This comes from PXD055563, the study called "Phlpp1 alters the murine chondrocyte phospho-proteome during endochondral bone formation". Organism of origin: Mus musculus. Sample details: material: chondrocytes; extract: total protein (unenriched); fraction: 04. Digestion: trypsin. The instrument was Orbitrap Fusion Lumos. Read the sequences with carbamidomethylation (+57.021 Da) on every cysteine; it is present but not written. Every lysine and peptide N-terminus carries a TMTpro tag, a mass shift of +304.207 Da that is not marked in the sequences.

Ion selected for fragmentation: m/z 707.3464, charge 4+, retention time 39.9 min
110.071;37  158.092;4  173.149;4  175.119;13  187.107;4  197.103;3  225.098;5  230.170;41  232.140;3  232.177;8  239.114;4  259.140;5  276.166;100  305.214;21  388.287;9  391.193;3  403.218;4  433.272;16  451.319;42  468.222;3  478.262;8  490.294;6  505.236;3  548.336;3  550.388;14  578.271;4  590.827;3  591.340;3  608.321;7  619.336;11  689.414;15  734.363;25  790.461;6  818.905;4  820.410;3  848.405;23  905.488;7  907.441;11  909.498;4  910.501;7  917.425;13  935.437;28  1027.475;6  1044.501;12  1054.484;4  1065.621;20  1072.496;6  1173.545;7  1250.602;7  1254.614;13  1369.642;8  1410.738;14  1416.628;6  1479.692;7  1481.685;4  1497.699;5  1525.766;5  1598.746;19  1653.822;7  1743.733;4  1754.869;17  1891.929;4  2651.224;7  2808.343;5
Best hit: QGEDNSHTQDTEDLEKDTR, very high
PTMs: only the fixed ones
Chemical formula: C102[13C]14H186N30[15N]4O47
Intensity explained: 64%
Cleavages seen: 15 of 18
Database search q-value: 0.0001
Protein: Protein LYRIC (Mtdh, Q80WJ7)
Residues: 449-467
Residues the ladder does not order: T11-E12, L14-K16
Fragment assignments:
110.071;37(immonium H)  158.092;4(y1-17)  173.149;4(n/a)  175.119;13(y1)  187.107;4(n/a)  197.103;3(int. SH-28)  225.098;5(int. SH)  230.170;41(n/a)  232.140;3(n/a)  232.177;8(n/a)  239.114;4(int. HT)  259.140;5(y2-17)  276.166;100(y2)  305.214;21(cleaved tag)  388.287;9(n/a)  391.193;3(y3)  403.218;4(n/a)  433.272;16(b1)  451.319;42(n/a)  468.222;3(n/a)  478.262;8(n/a)  490.294;6(b2)  505.236;3(n/a)  548.336;3(int. KD)  550.388;14(n/a)  578.271;4(b8-18(2+))  590.827;3(y7(2+))  591.340;3(a3)  608.321;7(n/a)  619.336;11(b3)  689.414;15(n/a)  734.363;25(b4)  790.461;6(int. DLEK)  818.905;4(y11-17(2+))  820.410;3(a5)  848.405;23(b5)  905.488;7(n/a)  907.441;11(a6)  909.498;4(n/a)  910.501;7(n/a)  917.425;13(b6-18)  935.437;28(b6)  1027.475;6(n/a)  1044.501;12(a7)  1054.484;4(b7-18)  1065.621;20(y6)  1072.496;6(b7)  1173.545;7(b8)  1250.602;7(n/a)  1254.614;13(n/a)  1369.642;8(n/a)  1410.738;14(y9)  1416.628;6(b10)  1479.692;7(n/a)  1481.685;4(n/a)  1497.699;5(n/a)  1525.766;5(y10)  1598.746;19(n/a)  1653.822;7(y11)  1743.733;4(b13-18)  1754.869;17(y12)  1891.929;4(y13)  2651.224;7(n/a)  2808.343;5(n/a)